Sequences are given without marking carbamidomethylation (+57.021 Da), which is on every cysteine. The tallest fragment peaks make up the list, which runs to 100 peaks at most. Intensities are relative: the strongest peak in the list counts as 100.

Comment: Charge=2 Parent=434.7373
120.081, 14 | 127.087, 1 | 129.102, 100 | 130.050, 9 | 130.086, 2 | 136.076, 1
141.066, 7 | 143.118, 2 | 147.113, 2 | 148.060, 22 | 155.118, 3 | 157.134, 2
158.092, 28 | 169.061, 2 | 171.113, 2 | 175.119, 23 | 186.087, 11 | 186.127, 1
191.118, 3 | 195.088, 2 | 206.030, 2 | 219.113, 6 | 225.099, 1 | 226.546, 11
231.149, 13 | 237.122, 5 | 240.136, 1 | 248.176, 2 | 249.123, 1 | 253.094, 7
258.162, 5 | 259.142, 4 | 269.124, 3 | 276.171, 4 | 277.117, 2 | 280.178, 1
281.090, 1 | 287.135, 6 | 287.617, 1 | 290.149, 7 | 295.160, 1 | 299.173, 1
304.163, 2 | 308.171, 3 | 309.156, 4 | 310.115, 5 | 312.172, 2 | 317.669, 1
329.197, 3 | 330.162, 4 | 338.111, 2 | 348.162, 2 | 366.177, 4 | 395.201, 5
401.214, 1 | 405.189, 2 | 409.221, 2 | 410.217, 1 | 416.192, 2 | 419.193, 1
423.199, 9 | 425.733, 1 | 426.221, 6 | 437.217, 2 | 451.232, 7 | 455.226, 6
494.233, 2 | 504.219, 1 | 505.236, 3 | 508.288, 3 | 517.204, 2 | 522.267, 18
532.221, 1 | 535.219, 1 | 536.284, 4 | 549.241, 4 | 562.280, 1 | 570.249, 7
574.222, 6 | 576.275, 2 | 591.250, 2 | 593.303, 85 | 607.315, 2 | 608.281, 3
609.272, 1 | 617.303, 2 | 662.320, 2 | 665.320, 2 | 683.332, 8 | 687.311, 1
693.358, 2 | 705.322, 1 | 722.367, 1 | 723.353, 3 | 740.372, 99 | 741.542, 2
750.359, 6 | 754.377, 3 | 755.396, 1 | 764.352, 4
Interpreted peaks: 175.119 y1; 304.163 y2; 451.232 y3; 522.267 y4; 593.303 y5; 740.372 y6; 276.171 b2; 158.092 y1-NH3; 287.135 y2-NH3; 505.236 y4-NH3; 576.275 y5-NH3; 722.367 y6-H2O; 723.353 y6-NH3; 258.162 b2-H2O; 259.142 b2-NH3; 329.197 b3-H2O; 401.214 b4-NH3; 248.176 a2; 425.733 precursor-H2O(2+); 426.221 precursor-NH3(2+); 191.118 int(FA-CO); 219.113 int(FA); 249.123 int(FE-CO); 277.117 int(FE); 290.149 int(FAA); 419.193 int(AAFE); 437.217 int(FAAF); 120.081 imm(F)
Possible peptides:
  KFAAFER, confident
Formula: C41H61N11O10
Calculated monoisotopic mass: 867.4603 Da
Precursor error: -0.3 ppm
Share of listed intensity explained: 50%
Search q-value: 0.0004
Neutral mass: 867.460 Da
Order not shown by the fragments: none

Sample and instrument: Organism: Fervidobacterium pennivorans DSM 9078. The sample: strain: DSM 9078; genome: CP003260. The proteins underwent trypsin digestion. Run on Orbitrap Exploris 480.